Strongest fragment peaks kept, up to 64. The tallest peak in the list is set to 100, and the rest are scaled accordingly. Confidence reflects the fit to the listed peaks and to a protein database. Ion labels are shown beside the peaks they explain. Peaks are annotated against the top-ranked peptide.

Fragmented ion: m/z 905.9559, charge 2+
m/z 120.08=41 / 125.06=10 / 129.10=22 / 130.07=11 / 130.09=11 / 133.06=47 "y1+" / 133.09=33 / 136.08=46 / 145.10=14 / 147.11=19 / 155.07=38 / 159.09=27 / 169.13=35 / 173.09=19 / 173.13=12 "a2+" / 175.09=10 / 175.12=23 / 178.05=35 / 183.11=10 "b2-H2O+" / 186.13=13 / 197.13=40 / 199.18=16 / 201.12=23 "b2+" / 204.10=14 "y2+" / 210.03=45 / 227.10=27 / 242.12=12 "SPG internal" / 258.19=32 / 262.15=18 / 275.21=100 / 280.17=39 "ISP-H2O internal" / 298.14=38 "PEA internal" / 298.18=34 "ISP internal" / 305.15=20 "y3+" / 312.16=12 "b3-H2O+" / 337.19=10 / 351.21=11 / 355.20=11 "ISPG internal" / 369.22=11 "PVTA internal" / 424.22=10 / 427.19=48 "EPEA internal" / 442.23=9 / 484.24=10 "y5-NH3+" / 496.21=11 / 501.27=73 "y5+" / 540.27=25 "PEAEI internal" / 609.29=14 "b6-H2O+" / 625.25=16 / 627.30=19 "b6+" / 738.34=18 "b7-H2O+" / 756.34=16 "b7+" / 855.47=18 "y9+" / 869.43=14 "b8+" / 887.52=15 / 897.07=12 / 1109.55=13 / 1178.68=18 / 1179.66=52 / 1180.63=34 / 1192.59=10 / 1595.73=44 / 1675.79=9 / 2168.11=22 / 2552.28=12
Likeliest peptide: ISEPEAEISPGSLPVTAN [confident]
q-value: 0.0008
From protein: Erbin (ERBIN, Q96RT1)
Position in protein: 561-578
Taxon: Homo sapiens
Order not shown by the fragments: I1-S2, E3-A6, P10-L13, P14-V15

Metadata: The biological source of the sample is Homo sapiens. Experimental condition: strain: Jurkat clone E6-1; material: cells; medium: RPMI-1640 with 10% FBS. Digestion was done with trypsin. Acquisition instrument: Q Exactive. Multiply charged fragments may be listed at their singly charged m/z, since the data were charge-deconvoluted.